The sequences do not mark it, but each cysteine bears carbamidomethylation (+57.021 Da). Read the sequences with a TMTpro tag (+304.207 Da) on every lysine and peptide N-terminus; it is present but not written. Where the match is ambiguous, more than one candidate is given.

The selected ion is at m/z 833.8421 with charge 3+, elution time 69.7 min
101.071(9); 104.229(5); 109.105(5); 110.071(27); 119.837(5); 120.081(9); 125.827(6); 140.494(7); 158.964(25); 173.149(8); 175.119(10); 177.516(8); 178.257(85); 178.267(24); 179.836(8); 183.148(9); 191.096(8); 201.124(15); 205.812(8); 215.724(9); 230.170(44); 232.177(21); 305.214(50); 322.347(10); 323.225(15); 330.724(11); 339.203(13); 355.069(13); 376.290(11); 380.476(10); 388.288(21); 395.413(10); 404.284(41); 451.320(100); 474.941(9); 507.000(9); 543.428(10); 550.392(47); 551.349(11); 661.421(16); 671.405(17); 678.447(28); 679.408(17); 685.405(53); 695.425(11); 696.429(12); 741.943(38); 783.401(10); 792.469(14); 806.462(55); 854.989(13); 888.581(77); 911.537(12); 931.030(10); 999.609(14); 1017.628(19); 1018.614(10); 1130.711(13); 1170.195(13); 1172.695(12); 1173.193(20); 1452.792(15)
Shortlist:
1. VFQKEEIEPLQVK: 99%
Mods: only the fixed ones
Explained intensity: 52%
Source protein: Dystonin (Dst, Q91ZU6)
Species: Mus musculus
Annotation:
mz,ion
101.071,imm. Q
120.081,imm. F
305.214,tag ion
339.203,int(PLQ)
376.290,a1
404.284,b1
451.320,y1
550.392,y2
551.349,b2
661.421,y3-NH3
678.447,y3
679.408,b3
685.405,b6^2+
741.943,b7^2+
806.462,b8^2+
854.989,b9^2+
888.581,y5
911.537,b10^2+
999.609,y6-H2O
1017.628,y6
1130.711,y7

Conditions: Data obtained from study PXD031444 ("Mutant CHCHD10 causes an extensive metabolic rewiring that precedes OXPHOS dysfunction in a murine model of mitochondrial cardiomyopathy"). Organism: Mus musculus. Sample conditions: material: heart. Protease used: trypsin. Data were collected with HCD fragmentation on Orbitrap Fusion Lumos.